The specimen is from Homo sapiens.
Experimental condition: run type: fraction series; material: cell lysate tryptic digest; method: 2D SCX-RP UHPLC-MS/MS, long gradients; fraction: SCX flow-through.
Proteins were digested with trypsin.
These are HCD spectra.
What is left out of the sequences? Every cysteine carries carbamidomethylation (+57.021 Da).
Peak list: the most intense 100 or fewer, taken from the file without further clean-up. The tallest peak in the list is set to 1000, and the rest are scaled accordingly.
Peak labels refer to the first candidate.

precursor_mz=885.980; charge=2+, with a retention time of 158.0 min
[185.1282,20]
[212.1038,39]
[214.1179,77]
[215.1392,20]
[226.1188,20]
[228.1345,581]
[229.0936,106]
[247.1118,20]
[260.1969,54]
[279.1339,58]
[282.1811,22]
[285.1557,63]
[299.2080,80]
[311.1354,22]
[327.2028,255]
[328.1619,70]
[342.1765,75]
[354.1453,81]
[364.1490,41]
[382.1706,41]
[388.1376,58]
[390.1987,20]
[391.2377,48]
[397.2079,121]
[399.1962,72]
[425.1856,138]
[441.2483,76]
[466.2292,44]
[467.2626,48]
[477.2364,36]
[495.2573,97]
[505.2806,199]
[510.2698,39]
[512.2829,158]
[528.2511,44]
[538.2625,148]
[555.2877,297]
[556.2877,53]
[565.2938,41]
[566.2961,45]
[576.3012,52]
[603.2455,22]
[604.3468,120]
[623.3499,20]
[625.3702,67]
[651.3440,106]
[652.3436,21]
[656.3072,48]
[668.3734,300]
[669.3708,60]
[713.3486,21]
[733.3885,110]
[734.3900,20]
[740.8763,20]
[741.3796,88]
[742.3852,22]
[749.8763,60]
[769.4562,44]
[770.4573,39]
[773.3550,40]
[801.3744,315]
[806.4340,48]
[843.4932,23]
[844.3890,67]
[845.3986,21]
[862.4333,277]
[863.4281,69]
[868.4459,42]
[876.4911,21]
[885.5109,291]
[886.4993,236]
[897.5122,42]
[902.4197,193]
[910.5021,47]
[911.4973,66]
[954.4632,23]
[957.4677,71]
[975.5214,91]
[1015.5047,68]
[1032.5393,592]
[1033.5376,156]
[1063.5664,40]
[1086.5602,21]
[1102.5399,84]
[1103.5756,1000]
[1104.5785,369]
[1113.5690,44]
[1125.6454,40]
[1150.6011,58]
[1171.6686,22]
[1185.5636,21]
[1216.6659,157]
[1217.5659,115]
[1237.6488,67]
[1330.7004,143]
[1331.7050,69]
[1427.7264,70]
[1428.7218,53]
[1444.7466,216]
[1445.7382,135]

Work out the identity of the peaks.
260.20 (y2) | 391.24 (y3) | 505.28 (y4) | 604.35 (y5) | 733.39 (y6) | 862.43 (y7) | 975.52 (y8) | 1032.54 (y9) | 1103.58 (y10) | 1216.67 (y11) | 1330.70 (y12) | 1444.75 (y13) | 228.13 (b2) | 327.20 (b3) | 441.25 (b4) | 555.29 (b5) | 668.37 (b6) | 1015.50 (y9-NH3) | 1086.56 (y10-NH3) | 1427.73 (y13-NH3) | 538.26 (b5-NH3) | 651.34 (b6-NH3) | 299.21 (a3) | 185.13 (int(IA)) | 214.12 (int(VN)) | 229.09 (int(NN)) | 285.16 (int(AVN)) | 328.16 (int(VNN)) | 342.18 (int(NNI)) | 399.20 (int(AVNN)) | 556.29 (b5+i) | 652.34 (b6-NH3+i) | 669.37 (b6+i) | 734.39 (y6+i) | 1033.54 (y9+i) | 1104.58 (y10+i) | 1331.71 (y12+i) | 1428.72 (y13-NH3+i) | 1445.74 (y13+i)

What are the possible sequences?
1. [+43.0058]-LAVNNIAGIEEVNMIK | confident

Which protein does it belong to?
Transcription factor BTF3 homolog 4 (BTF3L4, Q96K17), residues 46 to 61.

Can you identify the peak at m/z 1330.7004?
The peak at m/z 1330.7004 is the ion y12, which here means the last 12 residues (NIAGIEEVNMIK), charge 1+.

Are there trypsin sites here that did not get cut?
It has none.

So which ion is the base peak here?
The annotation at m/z 1103.5756 is y10, which stands for the last 10 residues (AGIEEVNMIK), charge 1+.